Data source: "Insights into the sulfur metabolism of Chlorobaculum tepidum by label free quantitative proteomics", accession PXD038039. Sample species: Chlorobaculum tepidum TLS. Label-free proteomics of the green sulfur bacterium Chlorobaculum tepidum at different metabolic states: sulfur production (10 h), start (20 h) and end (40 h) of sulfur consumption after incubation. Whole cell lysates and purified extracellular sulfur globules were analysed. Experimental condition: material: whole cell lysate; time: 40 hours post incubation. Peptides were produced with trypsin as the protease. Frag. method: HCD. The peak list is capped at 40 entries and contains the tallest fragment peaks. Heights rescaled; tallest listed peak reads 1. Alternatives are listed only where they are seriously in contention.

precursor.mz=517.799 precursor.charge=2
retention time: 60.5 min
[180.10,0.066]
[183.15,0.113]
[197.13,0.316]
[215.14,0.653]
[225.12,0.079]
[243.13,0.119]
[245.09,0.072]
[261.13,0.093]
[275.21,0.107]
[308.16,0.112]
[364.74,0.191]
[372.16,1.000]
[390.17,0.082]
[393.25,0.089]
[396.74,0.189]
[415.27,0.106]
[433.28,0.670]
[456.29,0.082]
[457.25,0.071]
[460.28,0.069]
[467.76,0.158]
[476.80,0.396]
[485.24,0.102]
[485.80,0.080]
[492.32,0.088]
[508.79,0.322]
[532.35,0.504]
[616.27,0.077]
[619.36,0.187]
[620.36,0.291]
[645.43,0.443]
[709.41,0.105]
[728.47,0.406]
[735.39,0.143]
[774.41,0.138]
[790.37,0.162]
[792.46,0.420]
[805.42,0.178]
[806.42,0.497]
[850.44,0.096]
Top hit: EIM(+15.99)LVGTKK (0.99)
Modified residues: oxidation on M3
Matched intensity: 61%
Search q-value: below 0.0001
From protein: Small ribosomal subunit protein uS2 (rpsB, Q8KBK6)
Location: 67-75
Taxon: Chlorobaculum tepidum
Residues whose order the peaks leave open: E1-I2, G6-T7
Interpreted peaks:
[180.10,0.066] [none]
[183.15,0.113] [none]
[197.13,0.316] [none]
[215.14,0.653] [a2]
[225.12,0.079] [b2-H2O]
[243.13,0.119] [b2]
[245.09,0.072] [none]
[261.13,0.093] [int IM(+15.99)]
[275.21,0.107] [y2]
[308.16,0.112] [none]
[364.74,0.191] [y7-CH4SO++]
[372.16,1.000] [b3-H2O]
[390.17,0.082] [b3]
[393.25,0.089] [none]
[396.74,0.189] [y7++]
[415.27,0.106] [y4-H2O]
[433.28,0.670] [y4]
[456.29,0.082] [none]
[457.25,0.071] [none]
[460.28,0.069] [none]
[467.76,0.158] [none]
[476.80,0.396] [none]
[485.24,0.102] [b4-H2O]
[485.80,0.080] [precursor-CH4SO++]
[492.32,0.088] [none]
[508.79,0.322] [precursor-H2O++]
[532.35,0.504] [y5]
[616.27,0.077] [none]
[619.36,0.187] [none]
[620.36,0.291] [none]
[645.43,0.443] [y6]
[709.41,0.105] [none]
[728.47,0.406] [y7-CH4SO]
[735.39,0.143] [none]
[774.41,0.138] [none]
[790.37,0.162] [none]
[792.46,0.420] [y7]
[805.42,0.178] [none]
[806.42,0.497] [none]
[850.44,0.096] [none]